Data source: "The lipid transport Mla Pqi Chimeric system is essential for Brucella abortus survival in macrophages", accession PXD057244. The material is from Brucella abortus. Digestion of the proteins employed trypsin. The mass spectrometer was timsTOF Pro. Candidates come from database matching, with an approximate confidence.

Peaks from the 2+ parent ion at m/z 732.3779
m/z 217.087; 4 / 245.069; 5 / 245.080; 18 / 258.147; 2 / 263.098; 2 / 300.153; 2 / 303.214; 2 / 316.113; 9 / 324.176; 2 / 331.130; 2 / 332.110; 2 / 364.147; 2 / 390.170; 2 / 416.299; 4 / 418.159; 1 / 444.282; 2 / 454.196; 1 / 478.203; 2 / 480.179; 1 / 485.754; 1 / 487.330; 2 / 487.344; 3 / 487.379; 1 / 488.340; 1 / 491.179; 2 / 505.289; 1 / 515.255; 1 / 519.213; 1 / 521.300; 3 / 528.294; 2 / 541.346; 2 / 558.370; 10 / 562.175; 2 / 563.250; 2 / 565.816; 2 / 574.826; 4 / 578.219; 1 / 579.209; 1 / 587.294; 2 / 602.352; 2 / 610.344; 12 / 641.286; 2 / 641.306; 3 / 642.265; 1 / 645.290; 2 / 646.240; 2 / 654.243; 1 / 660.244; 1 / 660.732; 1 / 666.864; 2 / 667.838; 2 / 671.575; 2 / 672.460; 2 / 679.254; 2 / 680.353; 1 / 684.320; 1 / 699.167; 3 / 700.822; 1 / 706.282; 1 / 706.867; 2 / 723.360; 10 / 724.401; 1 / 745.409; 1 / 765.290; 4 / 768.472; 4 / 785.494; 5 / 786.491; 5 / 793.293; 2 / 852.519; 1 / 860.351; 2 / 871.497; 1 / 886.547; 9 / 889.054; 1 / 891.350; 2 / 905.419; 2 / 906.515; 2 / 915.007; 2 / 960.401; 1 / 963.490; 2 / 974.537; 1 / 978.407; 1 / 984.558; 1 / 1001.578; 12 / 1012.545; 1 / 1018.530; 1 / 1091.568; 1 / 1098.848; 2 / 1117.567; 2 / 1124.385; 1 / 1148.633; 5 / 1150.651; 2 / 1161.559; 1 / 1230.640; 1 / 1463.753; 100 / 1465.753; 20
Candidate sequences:
* DEAFDTNIAALKR [0.99]
PTMs: none | Monoisotopic mass: 1462.7416 Da | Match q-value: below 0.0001 | Protein: NagB, glucosamine-fructose-6-phosphate aminotransferase (nagB, Q579D1) | Location: 263-275 | Order taken from the database: D1-E2, K12-R13
Peak annotations: b2 = 245.080 | y2 = 303.214 | b3 = 316.113 | int. FDT = 364.147 | y3 = 416.299 | y4 = 487.330 | y5-NH3 = 541.346 | y5 = 558.370 | y10-H2O²⁺ = 565.816 | y10²⁺ = 574.826 | b5 = 578.219 | y11²⁺ = 610.344 | b6 = 679.254 | parent-H2O²⁺ = 723.360 | y7-NH3 = 768.472 | y7 = 785.494 | b7 = 793.293 | y8 = 886.547 | b9-NH3 = 960.401 | y9-NH3 = 984.558 | y9 = 1001.578 | y10 = 1148.633 | b11 = 1161.559 | parent = 1463.753